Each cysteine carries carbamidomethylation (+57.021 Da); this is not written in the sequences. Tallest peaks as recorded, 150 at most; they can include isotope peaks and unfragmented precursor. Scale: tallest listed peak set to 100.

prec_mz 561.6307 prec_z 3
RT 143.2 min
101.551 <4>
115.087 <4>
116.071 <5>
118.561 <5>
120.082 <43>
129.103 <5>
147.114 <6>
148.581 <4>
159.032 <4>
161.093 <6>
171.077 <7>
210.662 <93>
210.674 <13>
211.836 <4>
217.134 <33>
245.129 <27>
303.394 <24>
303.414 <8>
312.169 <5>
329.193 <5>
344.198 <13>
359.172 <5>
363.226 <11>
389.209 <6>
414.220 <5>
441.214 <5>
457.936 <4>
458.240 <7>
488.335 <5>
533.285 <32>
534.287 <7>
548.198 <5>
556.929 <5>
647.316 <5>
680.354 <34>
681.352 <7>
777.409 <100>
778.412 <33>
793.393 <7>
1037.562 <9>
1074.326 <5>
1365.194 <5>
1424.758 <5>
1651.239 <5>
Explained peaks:
- 329.193: y3
- 533.285: y5
- 680.354: y6
- 777.409: y7
- 389.209: y7^2
- 1037.562: y9
- 793.393: b7
- 312.169: y3-NH3
- 171.077: b2-H2O
- 161.093: a2
- 217.134: internal PF-CO
- 245.129: internal PF
- 344.198: internal PFV
- 359.172: internal NPF
- 458.240: internal NPFV
- 120.082: imm F
- 534.287: y5+i
- 681.352: y6+i
- 778.412: y7+i
Possible peptides:
1. STNPFVFLPFGFGPR 90%
Explained intensity: 61%; Bond coverage: 6 of 14; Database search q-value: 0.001; Protein match: Probable cytochrome P450 12a4, mitochondrial (Cyp12a4, Q9VE00); Residues: 466-480; Organism: Drosophila melanogaster; Stretches of unproven order: S1-V6, G11-F12, G13-R15

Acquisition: Source species: Drosophila melanogaster. Protein digestion was performed with trypsin. Fragmentation was done with HCD.